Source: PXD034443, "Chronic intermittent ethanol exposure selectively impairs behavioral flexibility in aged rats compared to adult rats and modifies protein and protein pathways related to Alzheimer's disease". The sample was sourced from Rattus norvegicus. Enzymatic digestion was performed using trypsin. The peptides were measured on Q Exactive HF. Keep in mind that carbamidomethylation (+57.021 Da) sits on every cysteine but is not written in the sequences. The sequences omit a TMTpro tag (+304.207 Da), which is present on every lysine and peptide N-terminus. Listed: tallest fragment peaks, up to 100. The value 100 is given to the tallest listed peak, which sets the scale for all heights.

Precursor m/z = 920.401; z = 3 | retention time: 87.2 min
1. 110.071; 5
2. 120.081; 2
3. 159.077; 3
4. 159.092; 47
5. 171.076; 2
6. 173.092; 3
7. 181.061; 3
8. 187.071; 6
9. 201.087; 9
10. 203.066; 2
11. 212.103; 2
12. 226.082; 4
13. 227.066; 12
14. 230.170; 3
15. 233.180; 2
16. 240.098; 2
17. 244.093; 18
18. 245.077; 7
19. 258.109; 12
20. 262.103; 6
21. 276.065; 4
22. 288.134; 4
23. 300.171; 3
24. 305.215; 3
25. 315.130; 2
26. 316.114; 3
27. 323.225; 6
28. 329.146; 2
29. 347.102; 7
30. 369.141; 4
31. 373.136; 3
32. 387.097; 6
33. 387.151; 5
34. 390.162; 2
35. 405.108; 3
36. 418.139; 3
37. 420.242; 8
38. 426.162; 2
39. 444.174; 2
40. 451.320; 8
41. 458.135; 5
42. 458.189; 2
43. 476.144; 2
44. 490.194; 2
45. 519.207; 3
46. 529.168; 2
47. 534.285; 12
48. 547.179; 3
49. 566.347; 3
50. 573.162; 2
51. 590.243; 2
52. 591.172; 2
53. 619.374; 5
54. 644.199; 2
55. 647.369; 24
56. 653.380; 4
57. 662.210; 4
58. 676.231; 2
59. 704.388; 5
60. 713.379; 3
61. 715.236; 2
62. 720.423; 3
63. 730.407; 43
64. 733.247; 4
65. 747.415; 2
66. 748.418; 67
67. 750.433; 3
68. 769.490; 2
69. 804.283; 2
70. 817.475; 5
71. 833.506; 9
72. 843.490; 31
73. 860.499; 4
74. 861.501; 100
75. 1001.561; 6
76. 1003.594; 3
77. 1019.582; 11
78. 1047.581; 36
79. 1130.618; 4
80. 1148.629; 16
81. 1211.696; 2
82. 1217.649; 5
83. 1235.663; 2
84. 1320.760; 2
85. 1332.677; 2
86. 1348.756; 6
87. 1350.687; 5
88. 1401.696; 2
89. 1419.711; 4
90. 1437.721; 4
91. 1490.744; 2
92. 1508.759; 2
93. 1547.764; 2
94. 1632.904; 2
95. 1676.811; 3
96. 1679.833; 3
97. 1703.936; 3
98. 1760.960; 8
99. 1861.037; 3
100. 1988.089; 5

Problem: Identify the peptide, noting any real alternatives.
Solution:
1) DNLTLWTSDSAGEECDAAEGAEN (99%)

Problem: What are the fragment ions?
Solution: 861.501 -> b5, 748.418 -> b4, 159.092 -> immonium W, 730.407 -> b4-H2O, 1047.581 -> b6, 843.490 -> b5-H2O, 647.369 -> b3, 244.093 -> y2-H2O, 1148.629 -> b7, 534.285 -> b2, 258.109 -> internal-AGE, 1019.582 -> a6, 201.087 -> internal-AE, 833.506 -> a5, 420.242 -> b1, 347.102 -> internal-CDA, 245.077 -> y2-NH3, 187.071 -> internal-GE, 262.103 -> y2, 387.097 -> internal-ECD-H2O, 619.374 -> a3, 387.151 -> internal-AGEE, 1350.687 -> b9, 1217.649 -> b8-H2O, 1130.618 -> b7-H2O, 1437.721 -> b10, 276.065 -> internal-CD, 1419.711 -> b10-H2O, 288.134 -> internal-WT, 373.136 -> y4-NH3, 519.207 -> y5, 316.114 -> y3-NH3, 305.215 -> cleaved tag, 720.423 -> a4, 173.092 -> internal-AE-CO, 405.108 -> internal-ECD, 1676.811 -> b13-H2O, 159.077 -> internal-SA, 418.139 -> internal-CDAA, 300.171 -> internal-LW, 476.144 -> internal-GEEC, 1490.744 -> b11-H2O, 390.162 -> y4, 1332.677 -> b9-H2O, 1508.759 -> b11, 203.066 -> internal-SD, 329.146 -> internal-AAEG, 1235.663 -> b8, 240.098 -> internal-AGE-H2O, 590.243 -> y6, 315.130 -> y3-H2O, 1547.764 -> b12-H2O, 490.194 -> internal-WTSD

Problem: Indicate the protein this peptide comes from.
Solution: 14-3-3 protein theta (Ywhaq, P68255), residues 223 to 245.

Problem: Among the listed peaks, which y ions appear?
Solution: y2, y4, y5 and y6.

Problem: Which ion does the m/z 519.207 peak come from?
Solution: At m/z 519.207: y5, corresponding to the last 5 residues (EGAEN), charge 1+.